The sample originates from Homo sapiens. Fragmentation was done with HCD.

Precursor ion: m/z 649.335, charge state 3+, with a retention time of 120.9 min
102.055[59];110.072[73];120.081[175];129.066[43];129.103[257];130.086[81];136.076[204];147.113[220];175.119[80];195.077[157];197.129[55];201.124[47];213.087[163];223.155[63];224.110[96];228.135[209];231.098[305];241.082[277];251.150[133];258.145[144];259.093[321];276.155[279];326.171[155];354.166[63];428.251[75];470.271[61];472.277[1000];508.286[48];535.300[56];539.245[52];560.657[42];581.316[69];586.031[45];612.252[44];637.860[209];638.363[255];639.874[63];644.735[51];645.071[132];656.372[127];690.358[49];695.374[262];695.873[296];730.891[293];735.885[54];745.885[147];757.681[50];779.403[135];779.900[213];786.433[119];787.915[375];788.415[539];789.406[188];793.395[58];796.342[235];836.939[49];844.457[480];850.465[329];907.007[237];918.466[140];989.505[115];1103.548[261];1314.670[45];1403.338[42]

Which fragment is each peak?
y_1 +K = 147.11 | y_2 +E = 276.16 | y_4 +PV = 472.28 | y_10++ = 581.32 | y_11++ +L = 637.86 | y_12++ +D = 695.37 | y_13++ +A = 730.89 | y_14++ +N = 787.92 | y_15++ +L = 844.46 | b_2 +EE = 259.09 | y_1-H2O = 129.10 | y_1-NH3 = 130.09 | y_2-H2O = 258.15 | y_14-NH3++ = 779.40 | b_2-H2O = 241.08 | b_3-H2O = 354.17 | b_5-H2O = 539.25 | a_1 = 102.06 | a_2 = 231.10 | internal-PV = 197.13 | internal-DP = 213.09 | internal-LN = 228.14 | internal-LDP = 326.17 | imm. F = 120.08 | y_11++ isotope = 638.36 | y_12++ isotope = 695.87 | y_14-NH3++ isotope = 779.90 | y_14++ isotope = 788.42

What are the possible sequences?
EELNADLFRGTLDPVEK
ID confidence: very strong

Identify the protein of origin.
Heat shock cognate 71 kDa protein (HSPA8, P11142), residues 303 to 319.

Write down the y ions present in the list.
y1, y2, y4, y10, y11, y12, y13, y14 and y15.